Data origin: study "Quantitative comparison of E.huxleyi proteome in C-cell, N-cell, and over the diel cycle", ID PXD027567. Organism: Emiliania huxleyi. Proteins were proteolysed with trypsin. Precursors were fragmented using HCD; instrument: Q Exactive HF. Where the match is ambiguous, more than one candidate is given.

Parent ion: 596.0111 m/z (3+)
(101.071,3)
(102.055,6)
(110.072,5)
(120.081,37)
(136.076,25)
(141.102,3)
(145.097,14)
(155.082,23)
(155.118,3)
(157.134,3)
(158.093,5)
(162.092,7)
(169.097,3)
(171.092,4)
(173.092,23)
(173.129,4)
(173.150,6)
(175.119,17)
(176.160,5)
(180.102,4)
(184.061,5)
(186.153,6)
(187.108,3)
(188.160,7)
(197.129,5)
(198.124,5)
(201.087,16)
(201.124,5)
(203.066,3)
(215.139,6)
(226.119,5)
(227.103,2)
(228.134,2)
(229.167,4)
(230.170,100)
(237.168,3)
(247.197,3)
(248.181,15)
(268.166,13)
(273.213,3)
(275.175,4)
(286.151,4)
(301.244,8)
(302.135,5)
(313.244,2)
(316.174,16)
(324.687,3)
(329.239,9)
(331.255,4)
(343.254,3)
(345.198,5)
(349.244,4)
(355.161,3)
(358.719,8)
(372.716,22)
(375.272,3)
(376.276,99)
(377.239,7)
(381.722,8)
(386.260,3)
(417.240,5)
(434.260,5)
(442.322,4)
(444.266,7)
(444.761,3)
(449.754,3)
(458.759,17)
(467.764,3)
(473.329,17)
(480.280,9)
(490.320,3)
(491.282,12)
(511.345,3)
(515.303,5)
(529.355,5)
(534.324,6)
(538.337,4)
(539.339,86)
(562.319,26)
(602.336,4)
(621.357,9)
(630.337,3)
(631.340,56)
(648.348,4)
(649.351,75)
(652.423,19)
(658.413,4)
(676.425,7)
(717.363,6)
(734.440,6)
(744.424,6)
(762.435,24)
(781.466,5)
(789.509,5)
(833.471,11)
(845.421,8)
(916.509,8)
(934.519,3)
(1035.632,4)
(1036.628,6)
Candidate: [+229.1629]-FGGASLATAELYK[+229.1629]
ID confidence: very high
Modified residues: a TMT 6/10/11-plex tag on the N-terminus and a TMT 6/10/11-plex tag on K13
Elemental formula: C77[13C]8H134N16[15N]2O23
Calculated monoisotopic mass: 1785.0078 Da
Error: +2.0 ppm
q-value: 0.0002
Order not fixed by the main ion series: none
Fragment assignments: y1 = 376.276; y2 = 539.339; y3 = 652.423; y4 = 781.466; b1 = 377.239; b2 = 434.260; b3 = 491.282; b4 = 562.319; b5 = 649.351; b6 = 762.435; b7 = 833.471; b8 = 934.519; b5-H2O = 631.340; b6-H2O = 744.424; b8-H2O = 916.509; a1 = 349.244; a4 = 534.324; a5 = 621.357; a6 = 734.440; internal-AT-CO = 145.097; internal-AT-H2O = 155.082; internal-AT = 173.092; internal-SL-CO = 173.129; internal-AE = 201.087; internal-SL = 201.124; internal-TAE = 302.135; immonium E = 102.055; immonium F = 120.081; immonium Y = 136.076; intact tag = 230.170